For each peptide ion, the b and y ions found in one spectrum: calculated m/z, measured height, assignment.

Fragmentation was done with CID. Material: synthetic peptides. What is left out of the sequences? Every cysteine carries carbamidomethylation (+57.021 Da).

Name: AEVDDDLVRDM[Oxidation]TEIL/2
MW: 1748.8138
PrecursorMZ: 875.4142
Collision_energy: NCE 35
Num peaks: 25
300.155 1 b3
415.182 3 b4
475.276 3 y4
530.209 4 b5
638.280 3 b11++
645.236 4 b6
688.804 5 b12++
725.840 9 y12++
737.339 5 y6
753.325 88 b13++
758.320 8 b7
775.374 4 y13++
809.867 100 b14++
857.389 49 b8
893.440 35 y7
992.508 10 y8
1013.490 19 b9
1105.592 4 y9
1128.517 5 b10
1220.619 4 y10
1275.552 9 b11
1335.646 3 y11
1376.600 6 b12
1450.673 3 y12
1505.642 19 b13

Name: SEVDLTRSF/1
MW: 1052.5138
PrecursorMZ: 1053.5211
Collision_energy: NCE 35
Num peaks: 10
409.219 2 y3
431.177 3 b4
510.267 5 y4
544.261 4 b5
623.351 100 y5
645.309 2 b6
738.378 6 y6
801.410 24 b7
837.446 56 y7
888.442 11 b8

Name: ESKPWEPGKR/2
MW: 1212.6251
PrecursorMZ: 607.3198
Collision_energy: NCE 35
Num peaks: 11
175.119 4 y1
435.235 15 y7++
457.288 44 y4
499.283 26 y8++
520.264 4 b9++
542.799 44 y9++
586.331 22 y5
757.352 11 b6
772.410 7 y6
869.463 100 y7
1039.521 15 b9

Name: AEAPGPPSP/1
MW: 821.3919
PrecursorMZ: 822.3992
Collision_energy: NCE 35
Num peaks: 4
397.208 14 y4
551.282 100 y6
622.320 10 y7
707.336 21 b8

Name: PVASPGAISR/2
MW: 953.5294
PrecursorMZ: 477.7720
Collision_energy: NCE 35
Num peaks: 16
175.119 1 y1
197.128 25 b2
262.151 2 y2
268.166 15 b3
300.677 2 y6++
355.198 24 b4
375.235 2 y3
429.246 1 y9++
446.272 2 y4
452.250 2 b5
503.294 4 y5
600.346 59 y6
687.378 28 y7
693.393 2 b8
758.416 100 y8
857.484 6 y9

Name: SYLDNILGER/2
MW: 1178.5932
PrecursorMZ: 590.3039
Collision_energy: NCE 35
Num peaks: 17
175.119 7 y1
251.103 48 b2
304.162 8 y2
361.183 96 y3
364.187 18 b3
465.256 26 y8++
474.267 89 y4
479.214 14 b4
546.788 7 y9++
587.351 2 y5
701.394 30 y6
706.341 28 b6
816.421 75 y7
819.425 24 b7
876.446 3 b8
929.505 100 y8
1005.489 8 b9